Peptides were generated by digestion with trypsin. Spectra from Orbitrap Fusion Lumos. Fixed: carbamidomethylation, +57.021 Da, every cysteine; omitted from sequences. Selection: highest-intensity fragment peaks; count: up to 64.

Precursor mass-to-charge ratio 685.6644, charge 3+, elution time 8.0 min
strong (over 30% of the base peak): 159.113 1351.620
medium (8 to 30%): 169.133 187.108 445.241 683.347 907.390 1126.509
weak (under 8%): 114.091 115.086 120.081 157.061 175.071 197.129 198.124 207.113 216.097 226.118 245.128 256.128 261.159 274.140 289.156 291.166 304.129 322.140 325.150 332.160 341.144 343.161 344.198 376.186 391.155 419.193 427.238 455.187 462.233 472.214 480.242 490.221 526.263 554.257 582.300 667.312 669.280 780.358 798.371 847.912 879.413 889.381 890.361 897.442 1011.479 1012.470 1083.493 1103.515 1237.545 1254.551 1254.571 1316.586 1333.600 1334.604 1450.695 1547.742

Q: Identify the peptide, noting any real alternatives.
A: {"SVSSFPVPQDNVDTHPGSGK": "firm, 99%"}

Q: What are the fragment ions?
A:
imm(F) 120.081
int SS-H2O 157.061
a(2) 159.113
int PV-CO 169.133
int SS 175.071
b(2) 187.108
int PV 197.129
int PQ-CO 198.124
int PQ 226.118
int FP 245.128
b(3)-H2O 256.128
b(3) 274.140
y(3) 291.166
int SSF-H2O 304.129
int SSF 322.140
int SFP 332.160
int PQD 341.144
b(4)-H2O 343.161
int FPV 344.198
int SSFP 419.193
y(5) 445.241
int PQDN 455.187
int PQDNV 554.257
y(6) 582.300
y(13)-H2O²⁺ 667.312
int PQDNVD 669.280
y(7) 683.347
y(8)-H2O 780.358
y(8) 798.371
y(16)²⁺ 847.912
y(9) 897.442
y(10) 1011.479
y(11) 1126.509
y(12)-NH3 1237.545
y(12) 1254.571
y(13)-NH3 1334.604
y(13) 1351.620
y(14) 1450.695
y(15) 1547.742

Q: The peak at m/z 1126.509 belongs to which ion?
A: The ion at m/z 1126.509 is y(11), corresponding to the last 11 residues (DNVDTHPGSGK), charge 1+.

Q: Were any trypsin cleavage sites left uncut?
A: Missed sites: 0.

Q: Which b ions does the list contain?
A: b2 and b3.